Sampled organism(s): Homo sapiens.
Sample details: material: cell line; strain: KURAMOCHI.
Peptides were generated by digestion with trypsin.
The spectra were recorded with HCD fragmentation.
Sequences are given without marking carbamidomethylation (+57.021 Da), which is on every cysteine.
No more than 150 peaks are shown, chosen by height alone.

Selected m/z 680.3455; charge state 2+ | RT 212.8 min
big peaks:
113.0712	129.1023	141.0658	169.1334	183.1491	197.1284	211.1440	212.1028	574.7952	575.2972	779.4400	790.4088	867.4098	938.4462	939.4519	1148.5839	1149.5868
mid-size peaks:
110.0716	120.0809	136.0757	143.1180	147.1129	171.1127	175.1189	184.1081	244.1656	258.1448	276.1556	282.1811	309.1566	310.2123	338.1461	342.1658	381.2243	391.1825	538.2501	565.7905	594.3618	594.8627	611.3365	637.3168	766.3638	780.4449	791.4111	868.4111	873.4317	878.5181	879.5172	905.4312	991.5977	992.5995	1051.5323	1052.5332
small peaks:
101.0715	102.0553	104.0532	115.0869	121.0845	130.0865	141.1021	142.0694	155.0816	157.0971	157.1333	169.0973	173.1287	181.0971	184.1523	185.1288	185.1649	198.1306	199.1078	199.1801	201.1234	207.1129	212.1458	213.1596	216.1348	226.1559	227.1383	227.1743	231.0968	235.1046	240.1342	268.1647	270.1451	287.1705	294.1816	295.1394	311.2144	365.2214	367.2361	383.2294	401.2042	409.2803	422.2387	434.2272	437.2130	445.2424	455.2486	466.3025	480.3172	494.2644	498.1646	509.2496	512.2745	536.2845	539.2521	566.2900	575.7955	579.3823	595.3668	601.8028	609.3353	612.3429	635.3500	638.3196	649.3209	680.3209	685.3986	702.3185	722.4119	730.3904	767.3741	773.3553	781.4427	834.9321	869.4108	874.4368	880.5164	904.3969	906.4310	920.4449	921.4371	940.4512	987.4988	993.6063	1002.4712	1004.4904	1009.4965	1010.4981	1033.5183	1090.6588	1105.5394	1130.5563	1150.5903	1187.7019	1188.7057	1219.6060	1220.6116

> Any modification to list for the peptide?
Yes, as follows: carbamylation on the N-terminus.

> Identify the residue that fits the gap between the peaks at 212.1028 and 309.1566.
The spacing comes out at 97.0538. That corresponds to proline (P), residue mass 97.0528.

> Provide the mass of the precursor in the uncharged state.
It is 1358.676 Da, since (m/z − 1.00728) × 2 gives that value.

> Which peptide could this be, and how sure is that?
- [Carbamyl]-PAPLATEVFDEK - 0.99

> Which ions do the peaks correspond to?
147.1129 [y_1 +K] | 276.1556 [y_2 +E] | 391.1825 [y_3 +D] | 538.2501 [y_4 +F] | 637.3168 [y_5 +V] | 766.3638 [y_6 +E] | 867.4098 [y_7 +T] | 938.4462 [y_8 +A] | 1051.5323 [y_9 +L] | 1148.5839 [y_10 +P] | 574.7952 [y_10^2] | 141.0658 [b_1 +[Carbamyl]-P] | 212.1028 [b_2 +A] | 309.1566 [b_3 +P] | 422.2387 [b_4 +L] | 129.1023 [y_1-H2O] | 130.0865 [y_1-NH3] | 258.1448 [y_2-H2O] | 920.4449 [y_8-H2O] | 1033.5183 [y_9-H2O] | 565.7905 [y_10-H2O^2] | 601.8028 [y_11-NH3^2] | 113.0712 [a_1] | 184.1081 [a_2] | 141.1021 [int(AP-CO)] | 157.1333 [int(LA-CO)] | 169.0973 [int(AP)] | 183.1491 [int(PL-CO)] | 185.1288 [int(LA)] | 211.1440 [int(PL)] | 231.0968 [int(TE)] | 282.1811 [int(APL)] | 383.2294 [int(PLAT)] | 401.2042 [int(ATEV)] | 512.2745 [int(PLATE)] | 611.3365 [int(PLATEV)] | 102.0553 [imm. E] | 120.0809 [imm. F] | 121.0845 [imm. F isotope] | 142.0694 [b_1 isotope] | 184.1523 [int(PL-CO) isotope] | 212.1458 [int(PL) isotope] | 539.2521 [y_4 isotope] | 566.2900 [y_10-H2O^2 isotope] | 575.2972 [y_10^2 isotope] | 575.7955 [y_10^2 2nd isotope] | 612.3429 [int(PLATEV) isotope] | 638.3196 [y_5 isotope] | 767.3741 [y_6 isotope] | 868.4111 [y_7 isotope] | 869.4108 [y_7 2nd isotope] | 939.4519 [y_8 isotope] | 940.4512 [y_8 2nd isotope] | 1052.5332 [y_9 isotope] | 1149.5868 [y_10 isotope] | 1150.5903 [y_10 2nd isotope]